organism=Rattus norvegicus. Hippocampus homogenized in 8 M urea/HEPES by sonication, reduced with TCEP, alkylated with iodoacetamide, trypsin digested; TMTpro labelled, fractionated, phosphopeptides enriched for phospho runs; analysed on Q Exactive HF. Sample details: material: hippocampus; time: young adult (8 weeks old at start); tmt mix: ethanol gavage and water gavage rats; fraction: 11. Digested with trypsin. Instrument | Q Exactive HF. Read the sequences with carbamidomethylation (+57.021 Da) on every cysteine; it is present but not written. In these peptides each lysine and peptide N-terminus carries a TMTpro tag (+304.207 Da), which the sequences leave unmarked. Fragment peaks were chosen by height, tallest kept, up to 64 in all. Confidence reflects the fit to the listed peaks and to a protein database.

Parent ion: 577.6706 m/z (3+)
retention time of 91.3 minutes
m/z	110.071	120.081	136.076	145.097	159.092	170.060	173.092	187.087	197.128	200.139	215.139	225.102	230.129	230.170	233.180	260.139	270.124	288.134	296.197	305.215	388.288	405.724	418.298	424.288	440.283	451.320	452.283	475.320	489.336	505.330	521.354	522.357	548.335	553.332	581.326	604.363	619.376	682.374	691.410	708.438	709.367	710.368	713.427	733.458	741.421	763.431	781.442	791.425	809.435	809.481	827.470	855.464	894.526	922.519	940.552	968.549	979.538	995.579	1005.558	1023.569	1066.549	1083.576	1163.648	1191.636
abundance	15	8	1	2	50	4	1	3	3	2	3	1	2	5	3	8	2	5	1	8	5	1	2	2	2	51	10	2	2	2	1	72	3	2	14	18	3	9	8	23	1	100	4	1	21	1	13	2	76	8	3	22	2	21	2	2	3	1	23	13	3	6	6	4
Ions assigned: y1 at 451.320 | y2 at 522.357 | y3 at 708.438 | y4 at 809.481 | b1 at 452.283 | b2 at 581.326 | b3 at 710.368 | b4 at 809.435 | b5 at 922.519 | b6 at 1023.569 | y2-17 at 505.330 | y3-17 at 691.410 | b4-18 at 791.425 | b6-18 at 1005.558 | b7-18 at 1191.636 | a1 at 424.288 | a2 at 553.332 | a3 at 682.374 | a4 at 781.442 | a5 at 894.526 | a6 at 995.579 | int LT-18 at 197.128 | int LT at 215.139 | int TW-28 at 260.139 | int TW-18 at 270.124 | int TW at 288.134 | immonium F at 120.081 | immonium W at 159.092 | intact tag at 305.215
Peptide: FEEVLTWAK
Assignment confidence: 0.99
Molecular formula: C70[13C]14H129N13[15N]4O21
Monoisotopic mass: 1729.9900 Da
Explained intensity: 78%
Taxon: Rattus norvegicus
Stretches of unproven order: none